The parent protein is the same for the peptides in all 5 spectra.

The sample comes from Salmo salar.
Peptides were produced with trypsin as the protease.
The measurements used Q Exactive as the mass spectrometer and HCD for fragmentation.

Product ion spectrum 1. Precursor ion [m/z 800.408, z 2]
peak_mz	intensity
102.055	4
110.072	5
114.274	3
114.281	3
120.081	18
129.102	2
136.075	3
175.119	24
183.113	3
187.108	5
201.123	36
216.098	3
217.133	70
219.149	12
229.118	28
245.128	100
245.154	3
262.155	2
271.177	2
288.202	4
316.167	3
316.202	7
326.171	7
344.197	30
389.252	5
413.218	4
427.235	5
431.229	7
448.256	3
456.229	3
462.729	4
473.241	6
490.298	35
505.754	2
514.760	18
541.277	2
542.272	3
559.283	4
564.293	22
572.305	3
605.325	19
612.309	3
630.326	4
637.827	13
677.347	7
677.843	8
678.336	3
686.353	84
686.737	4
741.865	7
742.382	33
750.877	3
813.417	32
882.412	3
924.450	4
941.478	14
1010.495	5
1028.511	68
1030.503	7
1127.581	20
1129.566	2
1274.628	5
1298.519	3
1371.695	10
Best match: VEPFVSQAHDTTIR - 99%
Interpreted peaks: 175.12 y1 | 288.20 y2 | 389.25 y3 | 490.30 y4 | 605.33 y5 | 742.38 y6 | 813.42 y7 | 941.48 y8 | 1028.51 y9 | 514.76 y9 2+ | 1127.58 y10 | 564.29 y10 2+ | 637.83 y11 2+ | 1371.70 y12 | 686.35 y12 2+ | 750.88 y13 2+ | 229.12 b2 | 326.17 b3 | 473.24 b4 | 572.31 b5 | 271.18 y2-NH3 | 924.45 y8-NH3 | 462.73 y8-NH3 2+ | 1010.50 y9-H2O | 505.75 y9-H2O 2+ | 677.35 y12-H2O 2+ | 677.84 y12-NH3 2+ | 741.87 y13-H2O 2+ | 201.12 a2 | 187.11 int(VS) | 216.10 int(SQ) | 217.13 int(PF-CO) | 245.13 int(PF) | 344.20 int(PFV) | 431.23 int(PFVS) | 559.28 int(PFVSQ) | 630.33 int(PFVSQA) | 102.06 imm E | 110.07 imm H | 120.08 imm F

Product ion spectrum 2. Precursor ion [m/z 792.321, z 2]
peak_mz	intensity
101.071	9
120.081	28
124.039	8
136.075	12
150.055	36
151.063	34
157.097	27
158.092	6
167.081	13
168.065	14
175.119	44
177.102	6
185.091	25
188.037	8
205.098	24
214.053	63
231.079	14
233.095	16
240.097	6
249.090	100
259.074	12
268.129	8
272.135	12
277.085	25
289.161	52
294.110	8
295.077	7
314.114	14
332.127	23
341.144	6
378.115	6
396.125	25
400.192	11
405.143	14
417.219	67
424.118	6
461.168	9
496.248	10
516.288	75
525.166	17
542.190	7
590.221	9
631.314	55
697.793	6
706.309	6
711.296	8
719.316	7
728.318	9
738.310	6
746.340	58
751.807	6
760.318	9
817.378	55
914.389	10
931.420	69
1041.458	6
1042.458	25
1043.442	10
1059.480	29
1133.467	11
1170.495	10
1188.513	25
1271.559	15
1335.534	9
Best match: TM(ox)M(ox)EQNADDVQNR - 99%
Interpreted peaks: 175.12 y1 | 289.16 y2 | 417.22 y3 | 516.29 y4 | 631.31 y5 | 746.34 y6 | 817.38 y7 | 931.42 y8 | 1059.48 y9 | 1188.51 y10 | 249.09 b2 | 396.13 b3 | 525.17 b4 | 158.09 y1-NH3 | 272.14 y2-NH3 | 400.19 y3-NH3 | 914.39 y8-NH3 | 1041.46 y9-H2O | 1042.46 y9-NH3 | 1271.56 y11-CH4SO | 185.09 b2-CH4SO | 231.08 b2-H2O | 332.13 b3-CH4SO | 378.12 b3-H2O | 461.17 b4-CH4SO | 760.32 p-CH4SO 2+ | 259.07 int(M(ox)E-H2O) | 277.09 int(M(ox)E) | 295.08 int(M(ox)M(ox)) | 405.14 int(M(ox)EQ) | 424.12 int(M(ox)M(ox)E) | 101.07 imm Q

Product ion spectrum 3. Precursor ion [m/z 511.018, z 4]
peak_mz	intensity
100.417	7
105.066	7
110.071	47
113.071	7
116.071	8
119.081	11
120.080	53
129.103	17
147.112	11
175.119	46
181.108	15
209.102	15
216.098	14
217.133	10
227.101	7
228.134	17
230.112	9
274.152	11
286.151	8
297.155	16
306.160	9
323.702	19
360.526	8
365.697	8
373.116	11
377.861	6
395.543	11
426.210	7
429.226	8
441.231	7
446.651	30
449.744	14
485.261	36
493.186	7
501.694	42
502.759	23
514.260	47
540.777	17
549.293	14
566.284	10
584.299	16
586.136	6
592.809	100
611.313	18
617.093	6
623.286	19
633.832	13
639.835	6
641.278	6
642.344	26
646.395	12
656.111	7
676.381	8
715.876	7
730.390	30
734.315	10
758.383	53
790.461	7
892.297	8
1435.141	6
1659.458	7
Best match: ERVEPFVSQAHDTTIRR - 99%
Interpreted peaks: 175.12 y1 | 646.40 y5 | 323.70 y5 2+ | 449.74 y7 2+ | 485.26 y8 2+ | 549.29 y9 2+ | 592.81 y10 2+ | 395.54 y10 3+ | 642.34 y11 2+ | 715.88 y12 2+ | 286.15 b2 | 514.26 b4 | 611.31 b5 | 306.16 b5 2+ | 758.38 b6 | 429.23 b7 2+ | 441.23 y7-NH3 2+ | 540.78 y9-NH3 2+ | 584.30 y10-NH3 2+ | 633.83 y11-NH3 2+ | 297.16 b5-H2O 2+ | 730.39 a6 | 181.11 int(AH-CO) | 209.10 int(AH) | 216.10 int(SQ) | 227.10 int(EP) | 110.07 imm H | 120.08 imm F

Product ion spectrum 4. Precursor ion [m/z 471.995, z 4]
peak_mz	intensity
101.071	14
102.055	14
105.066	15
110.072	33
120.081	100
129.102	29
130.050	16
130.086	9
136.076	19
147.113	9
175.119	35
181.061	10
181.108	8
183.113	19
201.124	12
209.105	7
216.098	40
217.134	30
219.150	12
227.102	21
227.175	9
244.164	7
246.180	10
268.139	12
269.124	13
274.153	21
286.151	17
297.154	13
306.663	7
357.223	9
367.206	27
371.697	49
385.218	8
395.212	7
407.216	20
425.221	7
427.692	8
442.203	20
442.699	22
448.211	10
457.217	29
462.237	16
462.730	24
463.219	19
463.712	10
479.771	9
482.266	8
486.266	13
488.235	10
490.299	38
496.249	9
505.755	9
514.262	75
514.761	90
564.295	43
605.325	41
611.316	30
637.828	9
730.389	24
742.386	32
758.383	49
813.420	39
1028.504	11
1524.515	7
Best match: ERVEPFVSQAHDTTIR - 99%
Interpreted peaks: 175.12 y1 | 490.30 y4 | 605.33 y5 | 742.39 y6 | 371.70 y6 2+ | 813.42 y7 | 407.22 y7 2+ | 1028.50 y9 | 514.76 y9 2+ | 564.30 y10 2+ | 637.83 y11 2+ | 286.15 b2 | 385.22 b3 | 514.26 b4 | 611.32 b5 | 758.38 b6 | 462.24 y8-H2O 2+ | 462.73 y8-NH3 2+ | 505.76 y9-H2O 2+ | 268.14 b2-H2O | 269.12 b2-NH3 | 367.21 b3-H2O | 496.25 b4-H2O | 297.15 b5-H2O 2+ | 102.06 a1 | 357.22 a3 | 486.27 a4 | 730.39 a6 | 181.11 int(AH-CO) | 209.11 int(AH) | 216.10 int(SQ) | 227.10 int(EP) | 101.07 imm Q | 110.07 imm H | 120.08 imm F

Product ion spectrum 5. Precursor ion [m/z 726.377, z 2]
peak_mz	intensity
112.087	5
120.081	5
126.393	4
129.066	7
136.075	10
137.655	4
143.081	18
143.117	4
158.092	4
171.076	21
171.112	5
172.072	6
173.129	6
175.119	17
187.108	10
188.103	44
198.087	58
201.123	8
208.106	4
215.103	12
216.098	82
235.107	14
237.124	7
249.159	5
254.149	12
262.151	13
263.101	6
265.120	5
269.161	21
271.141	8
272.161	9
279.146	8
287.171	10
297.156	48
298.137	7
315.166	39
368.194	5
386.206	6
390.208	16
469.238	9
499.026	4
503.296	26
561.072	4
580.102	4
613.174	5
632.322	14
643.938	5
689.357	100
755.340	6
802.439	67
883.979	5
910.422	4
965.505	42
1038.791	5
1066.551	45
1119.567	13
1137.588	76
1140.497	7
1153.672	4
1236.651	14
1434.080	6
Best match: NTVATYLGEIQSR - 99%
Interpreted peaks: 175.12 y1 | 262.15 y2 | 390.21 y3 | 503.30 y4 | 689.36 y6 | 802.44 y7 | 965.51 y8 | 1066.55 y9 | 1137.59 y10 | 1236.65 y11 | 216.10 b2 | 315.17 b3 | 386.21 b4 | 158.09 y1-NH3 | 198.09 b2-H2O | 297.16 b3-H2O | 298.14 b3-NH3 | 368.19 b4-H2O | 469.24 b5-H2O | 188.10 a2 | 287.17 a3 | 143.12 int(VA-CO) | 171.11 int(VA) | 173.13 int(TV-CO) | 201.12 int(TV) | 237.12 int(TY-CO) | 254.15 int(TVA-H2O) | 265.12 int(TY) | 272.16 int(TVA) | 112.09 imm R-NH3 | 136.08 imm Y

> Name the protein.
Apolipoprotein Eb (apoeb, A0A1S3N6Y0).

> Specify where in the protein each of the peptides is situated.
TMMEQNADDVQNR (129-141), NTVATYLGEIQSR (162-174), ERVEPFVSQAHDTTIR (184-199), ERVEPFVSQAHDTTIRR (184-200), VEPFVSQAHDTTIR (186-199).

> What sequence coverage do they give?
43 of 275 residues (16%).